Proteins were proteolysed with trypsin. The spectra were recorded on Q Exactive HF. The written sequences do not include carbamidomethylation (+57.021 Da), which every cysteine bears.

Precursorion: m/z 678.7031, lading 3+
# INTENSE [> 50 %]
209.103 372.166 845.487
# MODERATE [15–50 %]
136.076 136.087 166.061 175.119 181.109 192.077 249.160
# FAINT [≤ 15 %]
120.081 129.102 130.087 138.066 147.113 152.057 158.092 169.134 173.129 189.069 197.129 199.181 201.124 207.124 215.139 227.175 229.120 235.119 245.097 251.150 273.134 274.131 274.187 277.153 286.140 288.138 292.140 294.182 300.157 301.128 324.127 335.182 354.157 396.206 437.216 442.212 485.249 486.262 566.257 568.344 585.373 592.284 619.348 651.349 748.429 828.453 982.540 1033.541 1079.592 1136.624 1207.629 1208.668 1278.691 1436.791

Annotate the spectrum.
m/z 136.076: Imm-Y
m/z 158.092: y1-NH3
m/z 175.119: y1
m/z 181.109: a2
m/z 197.129: internal TI-H2O
m/z 199.181: internal LL-CO
m/z 207.124: internal PH-CO
m/z 209.103: b2
m/z 215.139: internal TI
m/z 227.175: internal LL
m/z 235.119: internal PH
m/z 249.160: internal YL-CO
m/z 273.134: internal HY-CO
m/z 274.187: y2
m/z 277.153: internal YL
m/z 292.140: internal GPH
m/z 301.128: internal HY
m/z 354.157: b3-H2O
m/z 372.166: b3
m/z 485.249: b4
m/z 568.344: y5-NH3
m/z 585.373: y5
m/z 592.284: internal PHPYP
m/z 748.429: y6
m/z 828.453: y7-NH3
m/z 845.487: y7
m/z 982.540: y8
m/z 1079.592: y9
m/z 1136.624: y10
m/z 1278.691: y12

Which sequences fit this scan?
AHYLLGTAAGPHPYPTIVR
Posterior probability: 99%

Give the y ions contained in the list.
y1, y2, y5, y6, y7, y8, y9, y10 and y12.